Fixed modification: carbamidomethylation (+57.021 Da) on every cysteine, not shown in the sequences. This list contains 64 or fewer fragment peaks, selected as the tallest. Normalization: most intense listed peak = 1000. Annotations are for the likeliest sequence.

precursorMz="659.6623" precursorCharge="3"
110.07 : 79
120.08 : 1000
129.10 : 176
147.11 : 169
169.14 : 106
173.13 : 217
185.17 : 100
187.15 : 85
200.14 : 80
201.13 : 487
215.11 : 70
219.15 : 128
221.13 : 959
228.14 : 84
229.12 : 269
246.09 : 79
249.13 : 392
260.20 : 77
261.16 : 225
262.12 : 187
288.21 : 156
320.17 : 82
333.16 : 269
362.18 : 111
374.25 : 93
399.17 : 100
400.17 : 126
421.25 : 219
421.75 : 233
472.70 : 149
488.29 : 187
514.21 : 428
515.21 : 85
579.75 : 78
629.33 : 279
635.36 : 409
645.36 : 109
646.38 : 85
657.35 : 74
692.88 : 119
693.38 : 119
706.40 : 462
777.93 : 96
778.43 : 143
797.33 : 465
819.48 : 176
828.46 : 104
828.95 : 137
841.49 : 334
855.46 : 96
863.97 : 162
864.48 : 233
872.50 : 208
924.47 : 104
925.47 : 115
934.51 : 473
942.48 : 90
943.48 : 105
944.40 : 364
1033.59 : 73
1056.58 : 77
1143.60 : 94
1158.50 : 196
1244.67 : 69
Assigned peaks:
y1 147.11
y2 261.16
y3 374.25
y4 488.29
y5 635.36
y6 706.40
y7 819.48
y8 934.51
y9 1033.59
b3 400.17
b4 514.21
b7 797.33
b7(2+) 399.17
b8 944.40
b8(2+) 472.70
b10 1158.50
b10(2+) 579.75
y1-H2O 129.10
int. AFN 333.16
int. FVD 362.18
H immonium 110.07
F immonium 120.08
Best match: DFHNPGEFVDLAFNLNK
Reliability: 0.99
Close rivals: nothing close
Modified residues: none
Calculated mass: 1975.9428 Da
Bonds covered: 12 of 16
Order not fixed by the main ion series: D1-H3, P5-E7

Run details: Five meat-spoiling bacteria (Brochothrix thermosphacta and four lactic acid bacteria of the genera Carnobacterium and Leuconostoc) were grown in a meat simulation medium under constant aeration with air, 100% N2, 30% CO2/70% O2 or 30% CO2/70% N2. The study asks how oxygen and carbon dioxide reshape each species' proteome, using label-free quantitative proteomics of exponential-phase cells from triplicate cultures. Recorded for this sample: material: bacterial cells; medium: meat simulation medium; time: exponential growth phase. For digestion, trypsin was used. Setup: Q Exactive HF-X, HCD.